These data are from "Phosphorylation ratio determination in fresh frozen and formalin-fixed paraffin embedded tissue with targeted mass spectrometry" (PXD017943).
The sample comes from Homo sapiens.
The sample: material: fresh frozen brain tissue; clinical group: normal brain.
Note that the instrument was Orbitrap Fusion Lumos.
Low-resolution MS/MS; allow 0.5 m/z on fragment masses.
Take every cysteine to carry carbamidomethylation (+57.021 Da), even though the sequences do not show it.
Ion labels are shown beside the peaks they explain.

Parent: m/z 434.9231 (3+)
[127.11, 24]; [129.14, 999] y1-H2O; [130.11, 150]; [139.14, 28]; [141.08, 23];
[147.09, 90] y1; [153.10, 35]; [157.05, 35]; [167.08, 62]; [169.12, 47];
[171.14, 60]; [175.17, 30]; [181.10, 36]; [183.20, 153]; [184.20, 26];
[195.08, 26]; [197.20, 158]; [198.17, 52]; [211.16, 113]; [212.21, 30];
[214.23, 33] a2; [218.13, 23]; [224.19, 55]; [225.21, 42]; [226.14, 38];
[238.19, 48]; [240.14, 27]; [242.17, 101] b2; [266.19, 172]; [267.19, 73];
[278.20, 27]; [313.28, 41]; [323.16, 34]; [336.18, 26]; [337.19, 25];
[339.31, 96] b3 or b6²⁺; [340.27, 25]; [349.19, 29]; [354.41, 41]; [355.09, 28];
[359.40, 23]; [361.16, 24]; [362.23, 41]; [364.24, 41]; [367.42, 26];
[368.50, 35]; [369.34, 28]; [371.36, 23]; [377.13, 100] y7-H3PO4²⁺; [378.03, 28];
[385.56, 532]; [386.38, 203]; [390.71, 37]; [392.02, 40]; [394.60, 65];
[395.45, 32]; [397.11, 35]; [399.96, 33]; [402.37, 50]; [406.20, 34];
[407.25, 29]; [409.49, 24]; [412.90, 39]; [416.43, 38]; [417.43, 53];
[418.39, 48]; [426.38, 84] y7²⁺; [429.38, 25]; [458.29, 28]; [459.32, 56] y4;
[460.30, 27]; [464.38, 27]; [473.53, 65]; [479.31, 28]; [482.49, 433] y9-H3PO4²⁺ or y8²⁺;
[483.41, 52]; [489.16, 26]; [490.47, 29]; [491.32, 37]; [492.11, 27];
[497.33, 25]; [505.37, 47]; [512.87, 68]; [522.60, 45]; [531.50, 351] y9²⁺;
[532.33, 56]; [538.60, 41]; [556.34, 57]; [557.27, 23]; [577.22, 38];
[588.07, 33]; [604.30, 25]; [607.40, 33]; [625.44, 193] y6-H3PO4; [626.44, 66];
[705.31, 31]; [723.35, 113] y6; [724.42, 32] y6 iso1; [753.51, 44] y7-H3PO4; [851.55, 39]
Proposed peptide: KIPLKPS(+79.97)PSKK
Assignment confidence: 0.95
Other candidates: none in contention
Molecular formula: C57H104N15O17P
Theoretical neutral mass: 1301.7472 Da
Precursor mass error: +0.2 ppm
Intensity explained: 38%
Backbone bonds with an ion: 5 of 10